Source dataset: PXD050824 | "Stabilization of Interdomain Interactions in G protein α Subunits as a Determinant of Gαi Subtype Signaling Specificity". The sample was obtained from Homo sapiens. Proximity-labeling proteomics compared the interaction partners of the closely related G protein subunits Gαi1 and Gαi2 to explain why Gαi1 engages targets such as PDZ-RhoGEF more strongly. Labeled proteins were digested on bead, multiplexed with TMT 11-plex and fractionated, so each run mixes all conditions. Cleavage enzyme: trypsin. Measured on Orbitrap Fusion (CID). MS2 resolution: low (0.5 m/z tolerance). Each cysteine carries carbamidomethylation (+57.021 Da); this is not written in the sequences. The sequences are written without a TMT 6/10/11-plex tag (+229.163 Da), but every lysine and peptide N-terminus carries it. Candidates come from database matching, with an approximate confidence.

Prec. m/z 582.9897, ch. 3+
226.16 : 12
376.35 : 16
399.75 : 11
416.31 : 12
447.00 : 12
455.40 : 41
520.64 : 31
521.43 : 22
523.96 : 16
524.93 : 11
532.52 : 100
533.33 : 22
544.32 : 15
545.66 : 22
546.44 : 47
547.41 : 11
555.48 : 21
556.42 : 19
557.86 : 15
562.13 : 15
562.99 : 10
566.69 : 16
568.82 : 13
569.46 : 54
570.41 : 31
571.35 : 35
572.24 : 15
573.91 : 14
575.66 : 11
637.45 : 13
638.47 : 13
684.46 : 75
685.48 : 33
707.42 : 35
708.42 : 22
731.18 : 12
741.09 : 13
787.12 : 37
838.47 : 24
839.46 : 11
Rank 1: NLINPQMYQQLR
Match probability: 0.99
PTMs: only the fixed ones
Elemental formula: C74[13C]4H128N21[15N]O21S
Calculated monoisotopic mass: 1745.9450 Da
Bond coverage: 6 of 11
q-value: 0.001
Organism: Homo sapiens
Neutral mass: 1745.947 Da
What each peak is: 416.31 = y(3) | 455.40 = b(6)(2+) | 520.64 = b(7)(2+) | 532.52 = y(8)(2+) | 544.32 = y(4) | 684.46 = b(4) | 685.48 = b(4) isotope | 707.42 = y(5) | 787.12 = b(11)(2+) | 838.47 = y(6) | 839.46 = y(6) isotope